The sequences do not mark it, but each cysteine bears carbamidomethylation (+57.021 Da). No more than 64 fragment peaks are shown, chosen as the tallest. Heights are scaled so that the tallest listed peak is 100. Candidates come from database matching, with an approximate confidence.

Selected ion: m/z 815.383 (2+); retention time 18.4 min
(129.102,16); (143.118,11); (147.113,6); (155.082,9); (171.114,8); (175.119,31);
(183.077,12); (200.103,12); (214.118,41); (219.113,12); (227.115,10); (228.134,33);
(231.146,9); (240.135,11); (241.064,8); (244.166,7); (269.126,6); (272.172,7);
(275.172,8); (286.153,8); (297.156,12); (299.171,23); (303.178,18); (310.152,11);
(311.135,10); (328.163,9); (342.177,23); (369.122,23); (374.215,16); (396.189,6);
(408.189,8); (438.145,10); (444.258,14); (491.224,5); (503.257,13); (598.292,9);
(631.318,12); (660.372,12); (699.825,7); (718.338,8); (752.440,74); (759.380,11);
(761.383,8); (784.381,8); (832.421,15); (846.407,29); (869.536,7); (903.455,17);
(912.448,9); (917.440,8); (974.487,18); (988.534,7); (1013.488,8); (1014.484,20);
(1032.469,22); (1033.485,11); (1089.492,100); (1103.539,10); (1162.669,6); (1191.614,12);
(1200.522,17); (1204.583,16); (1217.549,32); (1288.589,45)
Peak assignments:
y1+	175.119
y2+	303.178
y3+	374.215
y4+	503.257
y5+	631.318
y6+	759.380
y7+	846.407
y9+	1032.469
y10+	1089.492
y11+	1217.549
y12+	1288.589
b2+	214.118
b3+	342.177
b6+	598.292
y2-NH3+	286.153
y11-NH3+	1200.522
y13-H2O++	699.825
b4-NH3+	396.189
internal QA	200.103
internal VQ	228.134
internal VQA	299.171
internal QAQ	328.163
Proposed sequence: (carb)-AVQAQGGESQQEAQR
Estimated confidence: 99%
Theoretical neutral mass: 1628.7503 Da
Share of listed intensity explained: 51%
From protein: Nuclear mitotic apparatus protein 1 (NUMA1, Q14980)
Taxon: Homo sapiens

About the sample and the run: The material is from Homo sapiens. Conditions of this sample: clinical group: histologically normal; time: fetal; material: ovary; extract: basic reversed-phase peptide fractionation; method: basic reversed-phase fractionation, LTQ Orbitrap Elite; fraction: 03. Protease used: trypsin. Fragmentation technique: HCD.